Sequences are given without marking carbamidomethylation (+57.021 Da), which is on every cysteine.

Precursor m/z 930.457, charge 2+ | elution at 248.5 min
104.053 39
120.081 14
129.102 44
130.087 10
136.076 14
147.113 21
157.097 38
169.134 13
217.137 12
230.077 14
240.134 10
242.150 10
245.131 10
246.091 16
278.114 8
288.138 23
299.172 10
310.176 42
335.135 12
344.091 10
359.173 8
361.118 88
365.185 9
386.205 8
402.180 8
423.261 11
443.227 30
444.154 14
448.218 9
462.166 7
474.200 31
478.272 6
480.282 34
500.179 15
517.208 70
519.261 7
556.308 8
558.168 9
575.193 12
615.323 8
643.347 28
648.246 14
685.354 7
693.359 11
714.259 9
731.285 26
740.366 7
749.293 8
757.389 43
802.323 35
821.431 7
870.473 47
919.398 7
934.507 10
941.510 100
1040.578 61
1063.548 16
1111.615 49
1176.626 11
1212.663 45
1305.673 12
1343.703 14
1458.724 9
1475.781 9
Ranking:
#1 [Carbamyl]-LMNDMTAVALNYGIYK [almost certain, 99%]
From protein: Heat shock protein 105 kDa (HSPH1, Q92598); Protein positions: 170-185; Organism: Homo sapiens; Order not fixed by the main ion series: none
Fragment ions: imm M = 104.053 | a_1+ = 129.102 | y_1-NH3+ = 130.087 | imm Y = 136.076 | y_1+ = 147.113 | b_1+ = 157.097 | int. ND = 230.077 | int. AVA = 242.150 | int. MN = 246.091 | int. NY = 278.114 | b_2+ = 288.138 | int. ALN = 299.172 | y_2+ = 310.176 | int. NYG = 335.135 | int. MND = 361.118 | b_3+ = 402.180 | y_3+ = 423.261 | int. LNYG = 448.218 | int. NDMT = 462.166 | y_4+ = 480.282 | b_4-NH3+ = 500.179 | b_4+ = 517.208 | y_10++ = 556.308 | y_5+ = 643.347 | b_5+ = 648.246 | b_6-H2O+ = 731.285 | y_6-NH3+ = 740.366 | b_6+ = 749.293 | y_6+ = 757.389 | b_7-H2O+ = 802.323 | y_7+ = 870.473 | b_8+ = 919.398 | y_8+ = 941.510 | y_9+ = 1040.578 | y_10+ = 1111.615 | y_11+ = 1212.663 | y_12+ = 1343.703 | y_13+ = 1458.724

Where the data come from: organism=Homo sapiens. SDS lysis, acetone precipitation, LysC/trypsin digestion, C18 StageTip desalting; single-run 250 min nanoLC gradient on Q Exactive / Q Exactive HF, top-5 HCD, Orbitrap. Experimental condition: material: cell line; strain: SNU119. Proteins were subjected to digestion with trypsin. The technique used to fragment the peptides was HCD.